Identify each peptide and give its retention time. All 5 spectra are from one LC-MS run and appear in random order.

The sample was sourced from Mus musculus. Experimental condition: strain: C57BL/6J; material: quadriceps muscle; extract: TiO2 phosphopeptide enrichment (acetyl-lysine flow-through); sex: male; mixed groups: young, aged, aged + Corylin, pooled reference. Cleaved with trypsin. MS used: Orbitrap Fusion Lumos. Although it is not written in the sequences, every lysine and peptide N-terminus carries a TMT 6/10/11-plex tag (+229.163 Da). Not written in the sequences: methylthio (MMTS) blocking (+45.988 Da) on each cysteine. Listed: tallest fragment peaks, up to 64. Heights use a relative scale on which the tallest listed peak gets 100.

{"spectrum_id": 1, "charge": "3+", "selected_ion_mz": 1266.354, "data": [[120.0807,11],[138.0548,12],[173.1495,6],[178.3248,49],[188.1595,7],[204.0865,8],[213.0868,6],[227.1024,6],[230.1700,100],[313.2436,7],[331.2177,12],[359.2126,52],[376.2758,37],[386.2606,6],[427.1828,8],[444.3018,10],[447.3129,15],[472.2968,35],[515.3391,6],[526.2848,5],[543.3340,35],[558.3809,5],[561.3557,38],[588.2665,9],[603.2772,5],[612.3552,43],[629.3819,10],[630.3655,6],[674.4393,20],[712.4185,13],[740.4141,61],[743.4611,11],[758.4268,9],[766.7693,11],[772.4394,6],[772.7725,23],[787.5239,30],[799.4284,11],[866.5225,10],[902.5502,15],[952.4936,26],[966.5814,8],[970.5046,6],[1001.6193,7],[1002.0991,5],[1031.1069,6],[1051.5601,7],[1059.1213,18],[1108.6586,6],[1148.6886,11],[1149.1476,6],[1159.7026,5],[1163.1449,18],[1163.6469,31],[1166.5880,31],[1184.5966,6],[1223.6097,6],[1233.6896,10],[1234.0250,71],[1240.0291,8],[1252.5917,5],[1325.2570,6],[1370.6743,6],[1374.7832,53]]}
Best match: ELAS[+79.9663]QPDVDGFLVGGASLKPEFVDIINAK (confidence 99%)
Matched peaks: {"120.0807": "F immonium", "213.0868": "int PD", "227.1024": "int PE", "230.1700": "tag ion", "331.2177": "a(1)", "359.2126": "b(1)", "376.2758": "y(1)", "427.1828": "int PDVD", "444.3018": "a(2)", "447.3129": "y(2)", "472.2968": "b(2)", "515.3391": "a(3)", "543.3340": "b(3)", "558.3809": "int SLK", "561.3557": "y(3)", "588.2665": "int PEFVD", "612.3552": "b(4)-H3PO4", "630.3655": "y(9)-H2O²⁺", "674.4393": "y(4)", "740.4141": "b(5)-H3PO4", "787.5239": "y(5)", "866.5225": "y(11)²⁺", "902.5502": "y(6)", "952.4936": "b(7)-H3PO4", "966.5814": "y(13)²⁺", "1001.6193": "y(7)", "1002.0991": "y(14)²⁺", "1051.5601": "b(8)-H3PO4", "1059.1213": "y(16)²⁺", "1108.6586": "y(17)²⁺", "1148.6886": "y(8)", "1163.1449": "b(19)-H3PO4²⁺", "1163.6469": "b(19)-H3PO4²⁺ M+1", "1166.5880": "b(9)-H3PO4", "1223.6097": "b(10)-H3PO4", "1233.6896": "precursor-H3PO4³⁺", "1370.6743": "b(11)-H3PO4", "1374.7832": "y(10)"}
RT: 83.1 min

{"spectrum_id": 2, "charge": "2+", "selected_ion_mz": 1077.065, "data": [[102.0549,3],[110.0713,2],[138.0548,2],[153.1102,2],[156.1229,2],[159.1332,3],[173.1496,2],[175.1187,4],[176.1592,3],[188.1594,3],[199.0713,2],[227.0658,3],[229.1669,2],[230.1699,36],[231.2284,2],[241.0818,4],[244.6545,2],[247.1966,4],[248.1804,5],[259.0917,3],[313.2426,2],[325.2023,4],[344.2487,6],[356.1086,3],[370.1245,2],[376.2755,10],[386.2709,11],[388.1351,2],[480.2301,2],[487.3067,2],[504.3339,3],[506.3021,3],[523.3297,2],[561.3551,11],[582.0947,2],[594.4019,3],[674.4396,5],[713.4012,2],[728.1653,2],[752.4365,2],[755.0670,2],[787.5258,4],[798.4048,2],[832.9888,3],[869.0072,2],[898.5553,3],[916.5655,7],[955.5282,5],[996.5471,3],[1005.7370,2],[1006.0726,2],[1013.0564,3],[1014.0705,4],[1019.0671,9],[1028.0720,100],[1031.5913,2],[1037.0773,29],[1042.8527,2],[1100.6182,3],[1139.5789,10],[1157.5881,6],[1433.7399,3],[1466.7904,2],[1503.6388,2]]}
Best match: RHVFGES[+79.9663]DELIGQK (confidence 99%)
Matched peaks: {"102.0549": "E immonium", "110.0713": "H immonium", "230.1699": "tag ion", "376.2755": "y(1)", "386.2709": "b(1)", "487.3067": "y(2)-NH3", "504.3339": "y(2)", "506.3021": "b(2)-NH3", "523.3297": "b(2)", "561.3551": "y(3)", "594.4019": "a(3)", "674.4396": "y(4)", "752.4365": "b(4)-NH3", "787.5258": "y(5)", "898.5553": "y(6)-H2O", "916.5655": "y(6)", "955.5282": "b(6)", "1028.0720": "precursor-H3PO4²⁺", "1031.5913": "y(7)", "1100.6182": "y(8)-H3PO4", "1139.5789": "b(8)-H3PO4", "1433.7399": "y(11)-H3PO4"}
RT: 47.9 min

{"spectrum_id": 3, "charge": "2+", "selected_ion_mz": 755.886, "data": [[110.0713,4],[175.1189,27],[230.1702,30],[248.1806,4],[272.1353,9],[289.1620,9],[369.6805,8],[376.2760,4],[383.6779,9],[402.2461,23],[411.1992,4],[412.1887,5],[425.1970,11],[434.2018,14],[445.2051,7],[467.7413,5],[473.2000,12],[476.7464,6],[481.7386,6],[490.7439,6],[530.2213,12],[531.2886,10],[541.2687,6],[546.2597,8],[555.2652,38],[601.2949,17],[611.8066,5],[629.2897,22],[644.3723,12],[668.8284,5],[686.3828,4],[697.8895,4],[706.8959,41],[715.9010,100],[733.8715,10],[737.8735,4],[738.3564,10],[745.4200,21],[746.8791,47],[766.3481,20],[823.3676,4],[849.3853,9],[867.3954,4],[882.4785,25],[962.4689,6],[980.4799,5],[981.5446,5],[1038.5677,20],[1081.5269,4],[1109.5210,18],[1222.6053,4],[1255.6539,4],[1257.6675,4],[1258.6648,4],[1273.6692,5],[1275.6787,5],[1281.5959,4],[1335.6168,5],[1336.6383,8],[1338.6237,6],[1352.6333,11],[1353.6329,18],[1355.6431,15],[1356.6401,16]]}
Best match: Y[+79.9663]GVHTLEINR (confidence 99%)
Matched peaks: {"110.0713": "H immonium", "175.1189": "y(1)", "230.1702": "tag ion", "272.1353": "y(2)-NH3", "289.1620": "y(2)", "402.2461": "y(3)", "425.1970": "b(5)-H2O²⁺", "434.2018": "b(5)²⁺", "445.2051": "a(1)", "473.2000": "b(1)", "481.7386": "b(6)-H2O²⁺", "490.7439": "b(6)²⁺", "530.2213": "b(2)", "531.2886": "y(4)", "546.2597": "b(7)-H2O²⁺", "555.2652": "b(7)²⁺", "601.2949": "a(3)", "611.8066": "b(8)²⁺", "629.2897": "b(3)", "644.3723": "y(5)", "668.8284": "b(9)²⁺", "706.8959": "precursor-H3PO4²⁺", "738.3564": "a(4)", "745.4200": "y(6)", "746.8791": "precursor-H2O²⁺", "766.3481": "b(4)", "849.3853": "b(5)-H2O", "867.3954": "b(5)", "882.4785": "y(7)", "962.4689": "b(6)-H2O", "980.4799": "b(6)", "981.5446": "y(8)", "1038.5677": "y(9)", "1081.5269": "a(7)", "1109.5210": "b(7)", "1222.6053": "b(8)", "1336.6383": "b(9)"}
RT: 36.8 min

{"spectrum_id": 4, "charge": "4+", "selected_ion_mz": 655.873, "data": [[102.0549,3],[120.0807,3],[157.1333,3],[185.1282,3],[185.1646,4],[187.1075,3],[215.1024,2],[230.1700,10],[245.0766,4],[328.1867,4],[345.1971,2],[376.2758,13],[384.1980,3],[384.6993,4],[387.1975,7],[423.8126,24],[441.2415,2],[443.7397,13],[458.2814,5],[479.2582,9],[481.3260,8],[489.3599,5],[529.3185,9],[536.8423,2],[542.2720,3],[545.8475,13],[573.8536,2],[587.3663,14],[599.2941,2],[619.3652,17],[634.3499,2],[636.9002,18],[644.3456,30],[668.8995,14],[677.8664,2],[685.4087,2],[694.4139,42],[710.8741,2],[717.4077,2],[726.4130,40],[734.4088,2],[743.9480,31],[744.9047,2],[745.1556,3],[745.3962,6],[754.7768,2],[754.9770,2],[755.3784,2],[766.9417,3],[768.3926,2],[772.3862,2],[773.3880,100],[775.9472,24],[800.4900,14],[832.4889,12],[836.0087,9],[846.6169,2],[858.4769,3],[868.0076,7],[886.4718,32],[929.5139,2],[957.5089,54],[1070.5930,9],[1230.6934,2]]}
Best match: DLADELALVDVM[+15.9949]EDKLK (confidence 99%)
Matched peaks: {"102.0549": "E immonium", "157.1333": "int LA-CO", "185.1282": "int LA", "187.1075": "int VD-CO", "215.1024": "int VD", "230.1700": "tag ion", "245.0766": "int DE", "328.1867": "int LVD", "345.1971": "b(1)", "376.2758": "y(1)", "423.8126": "y(3)²⁺", "458.2814": "b(2)", "481.3260": "y(4)²⁺", "489.3599": "y(2)", "529.3185": "b(3)", "536.8423": "y(5)-H2O²⁺", "545.8475": "y(5)²⁺", "587.3663": "y(6)-CH4SO²⁺", "619.3652": "y(6)²⁺", "636.9002": "y(7)-CH4SO²⁺", "644.3456": "b(4)", "668.8995": "y(7)²⁺", "694.4139": "y(8)-CH4SO²⁺", "717.4077": "y(8)-H2O²⁺", "726.4130": "y(8)²⁺", "743.9480": "y(9)-CH4SO²⁺", "745.3962": "a(5)", "755.3784": "b(5)-H2O", "766.9417": "y(9)-H2O²⁺", "773.3880": "b(5)", "775.9472": "y(9)²⁺", "800.4900": "y(10)-CH4SO²⁺", "832.4889": "y(10)²⁺", "836.0087": "y(11)-CH4SO²⁺", "846.6169": "y(3)", "858.4769": "a(6)", "868.0076": "y(11)²⁺", "886.4718": "b(6)", "929.5139": "a(7)", "957.5089": "b(7)", "1070.5930": "b(8)"}
RT: 74.5 min

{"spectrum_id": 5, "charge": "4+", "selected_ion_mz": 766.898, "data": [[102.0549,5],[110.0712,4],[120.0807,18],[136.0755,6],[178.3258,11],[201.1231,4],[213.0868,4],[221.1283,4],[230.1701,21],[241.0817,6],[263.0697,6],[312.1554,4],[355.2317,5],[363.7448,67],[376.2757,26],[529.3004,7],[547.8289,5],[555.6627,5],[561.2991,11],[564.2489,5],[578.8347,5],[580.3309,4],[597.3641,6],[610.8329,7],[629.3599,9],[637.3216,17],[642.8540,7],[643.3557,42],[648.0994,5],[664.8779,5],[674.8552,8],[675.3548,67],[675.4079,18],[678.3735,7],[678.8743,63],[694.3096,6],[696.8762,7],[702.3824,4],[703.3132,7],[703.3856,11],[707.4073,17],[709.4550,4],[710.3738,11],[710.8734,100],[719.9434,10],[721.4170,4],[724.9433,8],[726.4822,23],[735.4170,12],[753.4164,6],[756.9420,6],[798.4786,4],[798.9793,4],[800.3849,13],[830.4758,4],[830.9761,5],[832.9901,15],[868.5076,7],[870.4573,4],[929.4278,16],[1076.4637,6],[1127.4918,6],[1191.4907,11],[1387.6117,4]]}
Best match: FMEYEM[+15.9949]DLTFVGVVGM[+15.9949]LDPPRK (confidence 99%)
Matched peaks: {"102.0549": "E immonium", "120.0807": "F immonium", "136.0755": "Y immonium", "230.1701": "tag ion", "355.2317": "y(4)-NH3²⁺", "363.7448": "y(4)²⁺", "376.2757": "y(1)", "597.3641": "y(9)-CH4SO²⁺", "629.3599": "y(9)²⁺", "637.3216": "b(3)", "675.4079": "y(11)-CH4SO²⁺", "707.4073": "y(11)²⁺", "709.4550": "y(4)-NH3", "724.9433": "y(12)-CH4SO²⁺", "726.4822": "y(4)", "756.9420": "y(12)²⁺", "798.4786": "y(13)-CH4SO²⁺", "798.9793": "y(13)-CH4SO²⁺ M+1", "800.3849": "b(4)", "830.4758": "y(13)²⁺", "830.9761": "y(13)²⁺ M+1", "929.4278": "b(5)", "1076.4637": "b(6)", "1127.4918": "b(7)-CH4SO", "1191.4907": "b(7)", "1387.6117": "b(9)-H2O"}
RT: 80.0 min